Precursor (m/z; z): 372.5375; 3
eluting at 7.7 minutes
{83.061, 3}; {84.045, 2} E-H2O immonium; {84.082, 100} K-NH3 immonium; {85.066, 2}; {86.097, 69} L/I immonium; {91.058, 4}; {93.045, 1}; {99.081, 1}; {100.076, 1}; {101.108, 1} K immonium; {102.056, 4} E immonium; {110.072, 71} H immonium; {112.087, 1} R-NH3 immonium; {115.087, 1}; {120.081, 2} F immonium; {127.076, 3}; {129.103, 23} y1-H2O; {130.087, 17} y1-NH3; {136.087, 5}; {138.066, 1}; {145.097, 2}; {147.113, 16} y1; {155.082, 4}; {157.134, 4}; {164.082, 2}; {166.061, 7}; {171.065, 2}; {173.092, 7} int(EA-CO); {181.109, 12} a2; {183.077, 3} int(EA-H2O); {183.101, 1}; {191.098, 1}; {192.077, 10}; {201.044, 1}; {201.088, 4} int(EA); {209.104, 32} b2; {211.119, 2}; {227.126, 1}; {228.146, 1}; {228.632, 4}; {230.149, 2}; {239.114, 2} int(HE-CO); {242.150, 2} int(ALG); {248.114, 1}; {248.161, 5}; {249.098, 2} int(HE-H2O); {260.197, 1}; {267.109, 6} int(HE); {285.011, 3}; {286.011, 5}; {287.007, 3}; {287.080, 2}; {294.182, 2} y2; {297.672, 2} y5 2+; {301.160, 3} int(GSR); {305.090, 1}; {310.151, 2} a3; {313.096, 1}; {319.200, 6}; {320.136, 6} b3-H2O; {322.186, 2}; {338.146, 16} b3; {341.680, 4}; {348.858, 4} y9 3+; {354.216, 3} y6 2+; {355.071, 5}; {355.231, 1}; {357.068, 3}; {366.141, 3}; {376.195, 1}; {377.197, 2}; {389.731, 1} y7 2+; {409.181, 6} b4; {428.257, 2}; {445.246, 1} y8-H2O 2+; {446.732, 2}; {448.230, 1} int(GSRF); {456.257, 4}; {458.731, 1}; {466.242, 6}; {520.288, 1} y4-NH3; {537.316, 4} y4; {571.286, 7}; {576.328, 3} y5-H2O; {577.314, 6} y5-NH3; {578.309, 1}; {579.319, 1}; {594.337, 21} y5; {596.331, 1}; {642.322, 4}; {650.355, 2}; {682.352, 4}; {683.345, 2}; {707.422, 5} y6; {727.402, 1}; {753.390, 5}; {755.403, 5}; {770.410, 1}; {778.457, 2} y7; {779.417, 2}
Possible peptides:
#1 AHEALGSRFK	confident, 99%
Modifications: none; Monoisotopic mass: 1114.5883 Da; Precursor mass error: +2.1 ppm; Share of listed intensity explained: 73%; Bonds covered: 8 of 9; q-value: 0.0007; Protein match: ATP-citrate lyase, beta subunit (aclB, A0A0K2G827); Protein positions: 51-60; Protein's organism: Nitrospira moscoviensis

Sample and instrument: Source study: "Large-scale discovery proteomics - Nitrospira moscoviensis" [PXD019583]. The biological source of the sample is Nitrospira moscoviensis. Sample details: strain: M-1; genome: NZ_CP011801.1; material: cells; medium: NOB mineral salts medium with nitrite; setting: membrane bioreactor, steady state; extract: membrane protein fraction (DDM solubilised). The digestion used trypsin. The peptides were measured on Q Exactive.